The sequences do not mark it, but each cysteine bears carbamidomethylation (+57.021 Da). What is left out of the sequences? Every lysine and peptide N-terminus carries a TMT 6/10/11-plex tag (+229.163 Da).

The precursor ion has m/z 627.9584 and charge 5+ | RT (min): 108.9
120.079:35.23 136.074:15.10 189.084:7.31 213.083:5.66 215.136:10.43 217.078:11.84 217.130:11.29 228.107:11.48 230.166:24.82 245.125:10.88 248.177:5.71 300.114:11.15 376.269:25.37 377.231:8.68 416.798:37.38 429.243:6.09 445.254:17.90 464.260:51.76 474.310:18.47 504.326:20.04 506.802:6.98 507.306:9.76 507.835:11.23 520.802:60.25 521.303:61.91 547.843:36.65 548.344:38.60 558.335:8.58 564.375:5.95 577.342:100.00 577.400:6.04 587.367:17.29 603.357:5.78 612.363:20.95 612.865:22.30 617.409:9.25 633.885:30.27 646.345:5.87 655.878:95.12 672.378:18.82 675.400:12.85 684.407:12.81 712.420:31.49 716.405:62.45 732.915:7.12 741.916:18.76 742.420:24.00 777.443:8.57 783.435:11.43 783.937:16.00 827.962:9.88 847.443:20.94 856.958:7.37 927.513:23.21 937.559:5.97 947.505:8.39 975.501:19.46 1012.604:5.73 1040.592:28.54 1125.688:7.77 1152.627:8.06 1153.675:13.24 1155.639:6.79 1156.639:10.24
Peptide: RMEPIAIIITDTEISEFDVKK, secure
Formula: C133[13C]12H242N29[15N]3O41S | Precursor mass error: -10.0 ppm | Explained intensity: 71% | Bond coverage: 14 of 20 | From protein: A-kinase anchor protein 5 (Akap5, D3YVF0) | Residues: 652-672
What each peak is: imm F (120.079), TD-CO internal (189.084), IT internal (215.136), TD internal (217.078), cleaved tag (230.166), y1 (376.269), y3^2 (416.798), b6^2 (464.260), y4^2 (474.310), b7^2 (520.802), b7^2 M+1 (521.303), y5^2 (547.843), y5^2 M+1 (548.344), b8^2 (577.342), y6-H2O^2 (603.357), y6^2 (612.363), y6^2 M+1 (612.865), b9^2 (633.885), b3 (646.345), y7^2 (655.878), b10-H2O^2 (675.400), b10^2 (684.407), y8^2 (712.420), b11-H2O^2 (732.915), b11^2 (741.916), b11^2 M+1 (742.420), b12-H2O^2 (783.435), b12-H2O^2 M+1 (783.937), b13^2 (856.958), b6 (927.513), a7 (1012.604), b7 (1040.592), a8 (1125.688), b8 (1153.675)

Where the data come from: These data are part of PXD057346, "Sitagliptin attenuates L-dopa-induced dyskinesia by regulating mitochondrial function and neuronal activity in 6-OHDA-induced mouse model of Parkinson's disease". The sample under study is from Mus musculus. For digestion, trypsin was used. Fragmentation: HCD; instrument: Orbitrap Exploris 240.